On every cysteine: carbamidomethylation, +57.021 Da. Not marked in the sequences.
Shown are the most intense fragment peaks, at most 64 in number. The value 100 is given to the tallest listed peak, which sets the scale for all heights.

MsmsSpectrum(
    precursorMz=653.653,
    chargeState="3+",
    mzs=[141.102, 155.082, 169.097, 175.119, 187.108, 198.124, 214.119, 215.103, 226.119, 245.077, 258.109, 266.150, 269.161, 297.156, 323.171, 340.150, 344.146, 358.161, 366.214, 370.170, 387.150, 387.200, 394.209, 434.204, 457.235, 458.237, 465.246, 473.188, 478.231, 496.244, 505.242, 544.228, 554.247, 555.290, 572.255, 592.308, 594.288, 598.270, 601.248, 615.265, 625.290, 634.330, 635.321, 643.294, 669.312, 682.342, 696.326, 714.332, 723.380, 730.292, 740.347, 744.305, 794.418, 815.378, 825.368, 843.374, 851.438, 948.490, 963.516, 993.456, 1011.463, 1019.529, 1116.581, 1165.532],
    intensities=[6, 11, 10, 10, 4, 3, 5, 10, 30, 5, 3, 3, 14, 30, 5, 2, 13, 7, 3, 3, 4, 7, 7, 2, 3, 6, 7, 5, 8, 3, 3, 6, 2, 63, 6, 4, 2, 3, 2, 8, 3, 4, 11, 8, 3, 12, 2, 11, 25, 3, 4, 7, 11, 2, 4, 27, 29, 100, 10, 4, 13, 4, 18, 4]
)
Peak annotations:
mz,ion
175.119,y1 +R
387.200,y3 +PD
458.237,y4 +A
555.290,y5 +P
723.380,y7 +AP
794.418,y8 +A
851.438,y9 +G
948.490,y10 +P
1019.529,y11 +A
1116.581,y12 +P
215.103,b2 +VD
344.146,b3 +E
457.235,b4 +L
572.255,b5 +D
643.294,b6 +A
714.332,b7 +A
843.374,b8 +E
1011.463,b10 +PA
1165.532,b12 +PG
370.170,y3-NH3
634.330,y6-H2O
635.321,y6-NH3
554.247,b5-H2O
625.290,b6-H2O
696.326,b7-H2O
825.368,b8-H2O
993.456,b10-H2O
187.108,a2
815.378,a8
141.102,int. PA-CO
155.082,int. PG
169.097,int. PA
226.119,int. APG
245.077,int. DE
258.109,int. DAA
266.150,int. PAP
297.156,int. APGA
323.171,int. PAPG
340.150,int. DEL-H2O
358.161,int. DEL
387.150,int. DAAE
394.209,int. PAPGA
465.246,int. PAPGAA
473.188,int. DELD
478.231,int. PPAPD
Best hit: VDELDAAEPAPGAAPPAPDR
P(correct): 99%
Modifications: none
Elemental formula: C84H131N23O31
Calculated mass: 1957.9381 Da
Share of listed intensity explained: 85%
Cleavages seen: 16 of 19
From protein: Ubiquitin carboxyl-terminal hydrolase (LOC113501723, A0A7E5WEZ2)
Protein's organism: Trichoplusia ni
Neutral mass: 1957.937 Da
Residues whose order the peaks leave open: V1-D2, A14-P15, P18-D19

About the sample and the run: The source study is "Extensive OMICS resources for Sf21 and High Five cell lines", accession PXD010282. Species in the dataset: Spodoptera frugiperda and Trichoplusia ni. Sample conditions: strain: High Five; material: cells; extract: tryptic peptides, high pH reversed-phase prefractionated; method: MaxQuant Andromeda peak list, HCD FTMS. Protease for the digest: trypsin. Peaks come from MaxQuant's processed lists, in which most multiply charged fragments are given as 1+.